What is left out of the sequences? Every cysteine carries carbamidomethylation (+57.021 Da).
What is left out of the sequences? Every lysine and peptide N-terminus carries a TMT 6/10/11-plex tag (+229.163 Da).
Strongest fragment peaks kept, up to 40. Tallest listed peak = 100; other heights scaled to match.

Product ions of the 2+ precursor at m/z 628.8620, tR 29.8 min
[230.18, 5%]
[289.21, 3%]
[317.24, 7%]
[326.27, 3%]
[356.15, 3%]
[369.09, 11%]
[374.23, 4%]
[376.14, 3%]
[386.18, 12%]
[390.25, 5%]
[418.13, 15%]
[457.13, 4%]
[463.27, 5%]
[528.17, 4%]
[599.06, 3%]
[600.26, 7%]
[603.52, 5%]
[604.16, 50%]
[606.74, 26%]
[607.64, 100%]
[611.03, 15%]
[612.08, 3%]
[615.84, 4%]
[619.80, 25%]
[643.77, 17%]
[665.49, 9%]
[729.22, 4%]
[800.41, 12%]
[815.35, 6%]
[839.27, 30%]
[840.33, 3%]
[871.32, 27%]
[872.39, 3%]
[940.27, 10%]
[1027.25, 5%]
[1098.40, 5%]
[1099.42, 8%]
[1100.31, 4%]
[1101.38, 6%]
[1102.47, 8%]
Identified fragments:
  386.18 y4
  457.13 y5
  528.17 y6
  839.27 y9
  940.27 y10
  317.24 b1
  418.13 b2
  729.22 b5
  800.41 b6
  871.32 b7
  369.09 y4-NH3
  390.25 a2
  600.26 a4
  619.80 prec-H2O²⁺
  840.33 y9 iso1
  872.39 b7 iso1
Leading candidate: STPLTAAPGGR
Confidence: 99%
Close rivals: -
Modified residues: only the fixed ones; Formula: C51[13C]4H94N15[15N]O17; Mass error: +0.6 ppm; Bonds covered: 5 of 10; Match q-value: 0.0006; Protein's organism: Mus musculus; Neutral mass: 1255.709 Da; Order not fixed by the main ion series: P3-T5, P8-R11

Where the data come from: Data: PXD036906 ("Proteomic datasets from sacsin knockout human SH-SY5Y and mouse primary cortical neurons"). The biological material was derived from Mus musculus. Lysates acetone precipitated, reduced, alkylated, trypsin digested, TMT labelled and mixed, high pH reversed-phase fractionated into 24 concatenated fractions; nanoLC C18 on Orbitrap Fusion Lumos in SPS-MS3 mode. The protein sample was treated with trypsin for digestion. Frag. method: CID. Fragment m/z values are accurate only to about 0.5.